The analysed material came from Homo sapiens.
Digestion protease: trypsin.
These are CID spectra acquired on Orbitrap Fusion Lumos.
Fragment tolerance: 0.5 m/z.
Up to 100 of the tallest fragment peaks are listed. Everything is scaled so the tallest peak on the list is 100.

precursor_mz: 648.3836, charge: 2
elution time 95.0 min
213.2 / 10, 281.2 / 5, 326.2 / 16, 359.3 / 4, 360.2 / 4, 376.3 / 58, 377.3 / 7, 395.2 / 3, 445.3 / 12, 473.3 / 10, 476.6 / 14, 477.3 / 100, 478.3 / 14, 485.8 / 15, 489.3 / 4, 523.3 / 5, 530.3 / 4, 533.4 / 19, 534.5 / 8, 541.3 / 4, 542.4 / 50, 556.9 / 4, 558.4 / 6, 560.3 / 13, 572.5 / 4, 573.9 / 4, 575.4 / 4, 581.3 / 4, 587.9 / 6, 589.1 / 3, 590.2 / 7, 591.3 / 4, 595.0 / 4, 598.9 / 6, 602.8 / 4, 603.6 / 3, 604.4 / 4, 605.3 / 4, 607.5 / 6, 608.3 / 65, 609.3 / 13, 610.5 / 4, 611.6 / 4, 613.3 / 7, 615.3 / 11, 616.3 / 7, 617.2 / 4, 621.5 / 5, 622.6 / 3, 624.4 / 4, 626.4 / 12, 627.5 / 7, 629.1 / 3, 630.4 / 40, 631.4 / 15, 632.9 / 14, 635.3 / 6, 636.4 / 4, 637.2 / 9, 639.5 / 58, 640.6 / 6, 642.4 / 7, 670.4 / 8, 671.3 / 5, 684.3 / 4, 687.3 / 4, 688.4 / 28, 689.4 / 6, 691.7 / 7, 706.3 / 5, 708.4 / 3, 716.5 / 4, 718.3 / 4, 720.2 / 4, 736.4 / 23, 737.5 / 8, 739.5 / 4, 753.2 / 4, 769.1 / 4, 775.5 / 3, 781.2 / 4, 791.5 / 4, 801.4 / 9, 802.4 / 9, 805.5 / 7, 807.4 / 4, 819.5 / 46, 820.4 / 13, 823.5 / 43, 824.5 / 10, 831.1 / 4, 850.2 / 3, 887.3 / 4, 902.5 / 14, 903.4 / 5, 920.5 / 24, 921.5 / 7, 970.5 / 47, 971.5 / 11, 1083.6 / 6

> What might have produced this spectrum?
VLIFSQMTK[TMT6plex] (99%)

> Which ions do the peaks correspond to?
376.3: y1, 477.3: y2, 608.3: y3, 736.4: y4, 823.5: y5, 970.5: y6, 485.8: y6(2+), 1083.6: y7, 213.2: b2, 326.2: b3, 473.3: b4, 560.3: b5, 688.4: b6, 819.5: b7, 920.5: b8, 805.5: y5-18, 533.4: y7-18(2+), 670.4: b6-18, 801.4: b7-18, 902.5: b8-18, 445.3: a4, 542.4: y7(2+) or b5-18, 639.5: prec-18(2+), 377.3: y1 iso1, 478.3: y2 iso1, 609.3: y3 iso1, 689.4: b6 iso1, 737.5: y4 iso1, 820.4: b7 iso1, 824.5: y5 iso1, 921.5: b8 iso1, 971.5: y6 iso1

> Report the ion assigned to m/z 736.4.
m/z 736.4 corresponds to y4, i.e. the last 4 residues (QMTK), charge 1+.

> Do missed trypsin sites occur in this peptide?
None were missed.

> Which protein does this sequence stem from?
Chromodomain-helicase-DNA-binding protein 5 (CHD5, Q8TDI0), residues 1043 to 1051 (shared; other genes: 2).